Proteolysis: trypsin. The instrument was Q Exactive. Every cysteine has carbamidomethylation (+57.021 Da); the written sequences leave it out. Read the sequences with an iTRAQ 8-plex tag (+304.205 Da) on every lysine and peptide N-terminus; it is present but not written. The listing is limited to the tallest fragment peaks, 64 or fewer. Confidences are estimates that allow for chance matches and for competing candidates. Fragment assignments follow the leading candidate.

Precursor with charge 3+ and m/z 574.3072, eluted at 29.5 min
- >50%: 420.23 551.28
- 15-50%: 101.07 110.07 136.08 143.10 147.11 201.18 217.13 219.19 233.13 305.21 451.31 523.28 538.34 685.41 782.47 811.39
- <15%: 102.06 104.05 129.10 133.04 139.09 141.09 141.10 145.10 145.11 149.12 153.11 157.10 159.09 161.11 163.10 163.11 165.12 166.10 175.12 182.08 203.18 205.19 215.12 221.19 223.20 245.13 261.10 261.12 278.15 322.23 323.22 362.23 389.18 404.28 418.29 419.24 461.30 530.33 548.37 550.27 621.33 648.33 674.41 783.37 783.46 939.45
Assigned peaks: 101.07 -> immonium Q, 104.05 -> immonium M, 136.08 -> immonium Y, 217.13 -> internal-PF-CO, 233.13 -> internal-PY-CO, 245.13 -> internal-PF, 261.12 -> internal-PY, 305.21 -> tag ion, 389.18 -> internal-PYQ, 420.23 -> b1, 451.31 -> y1, 523.28 -> a2, 538.34 -> y2, 551.28 -> b2, 648.33 -> b3, 685.41 -> y3, 782.47 -> y4, 811.39 -> b4, 939.45 -> b5
Candidate peptides: {"DMPYQPFSK": "99%"}
Intensity explained: 55%; Backbone bonds with an ion: 8 of 8; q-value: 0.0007; Observed mass: 1719.900 Da